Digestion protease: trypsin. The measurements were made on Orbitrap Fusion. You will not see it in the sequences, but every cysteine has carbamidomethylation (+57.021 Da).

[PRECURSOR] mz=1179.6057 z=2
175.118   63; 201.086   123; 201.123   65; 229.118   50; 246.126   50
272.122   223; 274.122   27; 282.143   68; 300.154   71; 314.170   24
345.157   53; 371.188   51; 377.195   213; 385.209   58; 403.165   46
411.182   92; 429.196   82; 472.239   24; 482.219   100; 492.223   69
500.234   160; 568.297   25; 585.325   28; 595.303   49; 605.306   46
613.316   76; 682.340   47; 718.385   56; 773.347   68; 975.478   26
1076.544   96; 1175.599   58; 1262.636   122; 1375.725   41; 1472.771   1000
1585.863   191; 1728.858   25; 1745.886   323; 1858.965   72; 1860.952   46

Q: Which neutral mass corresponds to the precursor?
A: Neutral mass: 2357.197 Da; formula: (m/z − 1.00728) × 2.

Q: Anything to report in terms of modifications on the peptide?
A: No modification to report.

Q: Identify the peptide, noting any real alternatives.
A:
1) EVAEAICLPLSVTQELIDMAR (near certain)

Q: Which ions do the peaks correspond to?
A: y1 175.118, y3 377.195, y4 492.223, y5 605.306, y6 718.385, y9 1076.544, y10 1175.599, y11 1262.636, y12 1375.725, y13 1472.771, y14 1585.863, y15 1745.886, y16 1858.965, b2 229.118, b3 300.154, b4 429.196, b5 500.234, b6 613.316, b7 773.347, y15-NH3 1728.858, b3-H2O 282.143, b4-H2O 411.182, b5-H2O 482.219, b6-H2O 595.303, a2 201.123, a5 472.239, a6 585.325, internal AE 201.086, internal IC-CO 246.126, internal AEA 272.122, internal IC 274.122, internal EAI 314.170, internal AIC 345.157, internal QEL 371.188, internal AEAI 385.209

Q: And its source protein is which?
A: ATPase (SPO3096, Q5LNV7, Ruegeria pomeroyi), residues 72 to 92.

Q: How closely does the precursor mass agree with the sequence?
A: The calculated m/z equals 1179.6058; accordingly, the error equals -0.1 ppm.

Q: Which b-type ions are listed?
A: b2, b3, b4, b5, b6 and b7.

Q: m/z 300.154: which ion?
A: The ion observed at m/z 300.154 is b3. It represents the first 3 residues (EVA), charge 1+.